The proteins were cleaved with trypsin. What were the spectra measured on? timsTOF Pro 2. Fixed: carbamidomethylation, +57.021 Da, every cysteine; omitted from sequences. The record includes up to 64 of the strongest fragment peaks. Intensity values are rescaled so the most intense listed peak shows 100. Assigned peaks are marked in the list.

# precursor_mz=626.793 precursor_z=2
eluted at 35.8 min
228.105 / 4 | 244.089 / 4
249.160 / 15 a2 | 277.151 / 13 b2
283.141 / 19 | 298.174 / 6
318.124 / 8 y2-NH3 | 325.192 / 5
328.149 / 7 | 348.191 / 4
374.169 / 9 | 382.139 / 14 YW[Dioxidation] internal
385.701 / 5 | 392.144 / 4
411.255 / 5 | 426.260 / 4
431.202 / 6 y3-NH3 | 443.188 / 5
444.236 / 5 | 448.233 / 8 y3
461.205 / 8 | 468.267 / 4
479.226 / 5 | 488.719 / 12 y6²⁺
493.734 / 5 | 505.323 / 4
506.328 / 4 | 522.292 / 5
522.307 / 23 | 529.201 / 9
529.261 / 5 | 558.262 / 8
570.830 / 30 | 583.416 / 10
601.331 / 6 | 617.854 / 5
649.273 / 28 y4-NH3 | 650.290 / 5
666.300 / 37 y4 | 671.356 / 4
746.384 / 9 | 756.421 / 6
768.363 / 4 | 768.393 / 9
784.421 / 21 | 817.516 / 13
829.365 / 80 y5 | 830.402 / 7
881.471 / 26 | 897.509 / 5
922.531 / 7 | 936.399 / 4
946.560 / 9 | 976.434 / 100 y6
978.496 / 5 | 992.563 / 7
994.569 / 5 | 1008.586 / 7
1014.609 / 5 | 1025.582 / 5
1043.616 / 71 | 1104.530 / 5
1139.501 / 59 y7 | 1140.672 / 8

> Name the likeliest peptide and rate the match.
IYFYW[Dioxidation]LCR 90%

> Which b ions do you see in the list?
b2.

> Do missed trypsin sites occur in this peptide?
Count: 0.